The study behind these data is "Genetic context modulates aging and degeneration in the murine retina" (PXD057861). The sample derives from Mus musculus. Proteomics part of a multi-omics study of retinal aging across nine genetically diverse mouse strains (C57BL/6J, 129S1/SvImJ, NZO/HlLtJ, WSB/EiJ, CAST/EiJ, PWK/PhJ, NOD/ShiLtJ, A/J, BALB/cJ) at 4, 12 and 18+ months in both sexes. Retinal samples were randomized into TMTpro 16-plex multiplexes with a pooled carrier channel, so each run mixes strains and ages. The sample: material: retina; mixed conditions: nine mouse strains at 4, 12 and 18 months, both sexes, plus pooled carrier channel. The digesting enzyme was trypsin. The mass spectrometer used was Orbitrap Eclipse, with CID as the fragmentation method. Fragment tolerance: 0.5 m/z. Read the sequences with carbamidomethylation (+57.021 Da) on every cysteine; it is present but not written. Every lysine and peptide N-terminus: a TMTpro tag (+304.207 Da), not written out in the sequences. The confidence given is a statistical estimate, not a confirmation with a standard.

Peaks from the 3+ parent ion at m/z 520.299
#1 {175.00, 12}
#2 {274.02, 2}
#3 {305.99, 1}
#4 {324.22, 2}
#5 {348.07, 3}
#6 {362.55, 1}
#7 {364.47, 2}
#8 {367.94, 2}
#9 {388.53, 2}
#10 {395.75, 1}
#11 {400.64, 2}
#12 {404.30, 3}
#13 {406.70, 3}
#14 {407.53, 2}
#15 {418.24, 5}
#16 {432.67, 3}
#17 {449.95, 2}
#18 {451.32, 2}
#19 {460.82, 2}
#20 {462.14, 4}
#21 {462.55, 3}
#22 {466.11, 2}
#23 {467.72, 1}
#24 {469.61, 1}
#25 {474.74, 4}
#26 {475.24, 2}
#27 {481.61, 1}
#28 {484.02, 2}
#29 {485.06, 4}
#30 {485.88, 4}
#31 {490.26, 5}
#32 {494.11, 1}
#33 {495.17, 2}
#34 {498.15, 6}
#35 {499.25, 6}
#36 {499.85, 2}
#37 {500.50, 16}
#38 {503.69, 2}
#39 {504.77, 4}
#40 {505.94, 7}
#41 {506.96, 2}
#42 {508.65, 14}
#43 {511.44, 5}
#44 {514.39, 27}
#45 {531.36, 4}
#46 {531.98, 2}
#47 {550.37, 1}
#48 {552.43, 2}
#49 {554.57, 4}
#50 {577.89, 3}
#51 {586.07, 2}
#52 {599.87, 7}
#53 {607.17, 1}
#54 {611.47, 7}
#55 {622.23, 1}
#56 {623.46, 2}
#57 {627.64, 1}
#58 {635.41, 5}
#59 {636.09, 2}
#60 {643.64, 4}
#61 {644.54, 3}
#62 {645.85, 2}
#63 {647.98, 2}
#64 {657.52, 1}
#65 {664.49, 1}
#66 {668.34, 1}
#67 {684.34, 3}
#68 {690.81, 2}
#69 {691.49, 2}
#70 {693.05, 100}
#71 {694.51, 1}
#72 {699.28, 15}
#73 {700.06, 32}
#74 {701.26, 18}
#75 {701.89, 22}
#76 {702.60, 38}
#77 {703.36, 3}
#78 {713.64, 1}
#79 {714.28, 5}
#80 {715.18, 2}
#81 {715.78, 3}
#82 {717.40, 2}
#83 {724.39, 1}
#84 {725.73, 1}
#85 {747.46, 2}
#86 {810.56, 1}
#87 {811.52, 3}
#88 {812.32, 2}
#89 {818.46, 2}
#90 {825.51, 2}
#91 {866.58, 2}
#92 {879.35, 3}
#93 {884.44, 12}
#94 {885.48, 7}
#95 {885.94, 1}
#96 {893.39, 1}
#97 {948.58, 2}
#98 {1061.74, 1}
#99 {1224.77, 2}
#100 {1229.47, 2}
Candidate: RLCTILHADR
P(correct): 0.99
Share of listed intensity explained: 31% | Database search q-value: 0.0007 | Order taken from the database: R1-I5
Annotation: b9 2+ = 693.05, p-H2O 3+ = 514.39, y1 = 175.00, b7 2+ = 599.87, y4 = 498.15, b8 2+ = 635.41, b6 2+ = 531.36, b5 2+ = 474.74, b5 = 948.58